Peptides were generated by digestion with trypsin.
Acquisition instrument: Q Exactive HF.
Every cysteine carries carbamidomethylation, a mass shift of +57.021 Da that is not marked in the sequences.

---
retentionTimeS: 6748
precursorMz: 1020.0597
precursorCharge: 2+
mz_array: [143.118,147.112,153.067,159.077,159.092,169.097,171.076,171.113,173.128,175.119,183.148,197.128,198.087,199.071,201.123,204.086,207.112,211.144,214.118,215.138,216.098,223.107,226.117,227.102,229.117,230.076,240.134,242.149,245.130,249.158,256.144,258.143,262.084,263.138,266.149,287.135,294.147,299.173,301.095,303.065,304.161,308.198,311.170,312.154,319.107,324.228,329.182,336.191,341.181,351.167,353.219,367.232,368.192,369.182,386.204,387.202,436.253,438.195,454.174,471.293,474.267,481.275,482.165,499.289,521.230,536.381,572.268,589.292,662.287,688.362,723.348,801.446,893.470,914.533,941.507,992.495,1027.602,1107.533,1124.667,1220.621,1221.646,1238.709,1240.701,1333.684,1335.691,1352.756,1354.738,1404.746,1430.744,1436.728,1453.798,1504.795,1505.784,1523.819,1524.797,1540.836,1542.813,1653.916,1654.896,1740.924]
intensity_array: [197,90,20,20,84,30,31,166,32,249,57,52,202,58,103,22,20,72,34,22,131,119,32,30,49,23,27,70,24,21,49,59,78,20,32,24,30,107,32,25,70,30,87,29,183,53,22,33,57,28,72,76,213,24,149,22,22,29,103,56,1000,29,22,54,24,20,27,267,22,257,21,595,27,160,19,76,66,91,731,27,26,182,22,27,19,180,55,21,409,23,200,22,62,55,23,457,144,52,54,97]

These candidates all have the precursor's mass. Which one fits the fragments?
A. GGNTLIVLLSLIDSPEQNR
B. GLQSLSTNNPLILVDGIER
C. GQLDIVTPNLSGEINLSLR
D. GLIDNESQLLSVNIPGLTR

B, namely GLQSLSTNNPLILVDGIER.

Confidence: confident
Fragment ions:
  175.119 y1+ +R
  304.161 y2+ +E
  474.267 y4+ +GI
  589.292 y5+ +D
  688.362 y6+ +V
  801.446 y7+ +L
  914.533 y8+ +I
  1027.602 y9+ +L
  1124.667 y10+ +P
  1238.709 y11+ +N
  1352.756 y12+ +N
  1453.798 y13+ +T
  1540.836 y14+ +S
  1653.916 y15+ +L
  171.113 b2+ +GL
  299.173 b3+ +Q
  386.204 b4+ +S
  499.289 b5+ +L
  287.135 y2-NH3+
  572.268 y5-NH3+
  1523.819 y14-NH3+
  368.192 b4-H2O+
  481.275 b5-H2O+
  1221.646 b12-NH3+
  143.118 a2+
  471.293 a5+
  173.128 internal-SL-CO
  183.148 internal-PL-CO
  198.087 internal-QS-H2O
  201.123 internal-SL
  211.144 internal-PL
  216.098 internal-QS
  242.149 internal-LQ
  311.170 internal-LQS-H2O
  324.228 internal-PLI
  329.182 internal-LQS
  536.381 internal-PLILV